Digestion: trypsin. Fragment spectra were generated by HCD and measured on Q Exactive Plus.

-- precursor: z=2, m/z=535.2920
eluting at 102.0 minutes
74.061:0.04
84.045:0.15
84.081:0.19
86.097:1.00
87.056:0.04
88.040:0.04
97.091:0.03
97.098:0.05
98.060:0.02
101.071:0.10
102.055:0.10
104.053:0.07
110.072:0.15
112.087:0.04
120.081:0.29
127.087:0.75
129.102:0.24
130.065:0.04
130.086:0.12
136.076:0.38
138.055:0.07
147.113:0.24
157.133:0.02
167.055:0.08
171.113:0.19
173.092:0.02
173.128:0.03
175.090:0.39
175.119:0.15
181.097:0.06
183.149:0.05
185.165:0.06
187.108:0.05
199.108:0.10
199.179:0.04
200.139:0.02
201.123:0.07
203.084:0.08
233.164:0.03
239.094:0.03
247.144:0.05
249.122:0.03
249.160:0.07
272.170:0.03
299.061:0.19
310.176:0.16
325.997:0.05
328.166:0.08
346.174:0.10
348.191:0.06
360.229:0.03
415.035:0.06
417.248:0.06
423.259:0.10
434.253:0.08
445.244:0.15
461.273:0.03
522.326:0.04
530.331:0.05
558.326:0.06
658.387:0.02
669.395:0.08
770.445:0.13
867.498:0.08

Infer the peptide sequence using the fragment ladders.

The precursor, m/z 535.2920 with charge state 2+, has neutral mass 1068.569 Da.

Stepping through the y ions from the C-terminus, beginning from water plus a proton (19.018):
y1 147.113: +128.095 = K
y2 310.176: +163.063 = Y
y3 423.259: +113.083 = L/I
y4 522.326: +99.067 = V
y5 669.395: +147.069 = F
y6 770.445: +101.050 = T
y7 867.498: +97.053 = P
Delta (MH+ - last y): 202.08 = a gap that fits A + M, or D + S, or T + T (order open)

These singly charged ions give only part of the sequence: (202.08 Da)PTFVLYK. L is written for L/I.

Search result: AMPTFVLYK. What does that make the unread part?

AM accounts for the 202.08 gap (calc. 202.078).
Total: 1068.568 Da calculated, 1068.569 Da from the precursor.

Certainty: firm, 99%
Annotated peaks: {"immonium T": 74.061, "immonium K-17": 84.081, "immonium L/I": 86.097, "immonium M": 104.053, "immonium F": 120.081, "y1-18": 129.102, "y1-17": 130.086, "immonium Y": 136.076, "y1": 147.113, "PT-28 internal": 171.113, "a2": 175.090, "PT-18 internal": 181.097, "PT internal": 199.108, "b2": 203.084, "FV internal": 247.144, "TF internal": 249.122, "y2": 310.176, "PTF-18 internal": 328.166, "PTF internal": 346.174, "TFV internal": 348.191, "FVL internal": 360.229, "y3": 423.259, "y7^2": 434.253, "PTFV internal": 445.244, "TFVL internal": 461.273, "y4": 522.326, "PTFVL internal": 558.326, "y5": 669.395, "y6": 770.445, "y7": 867.498}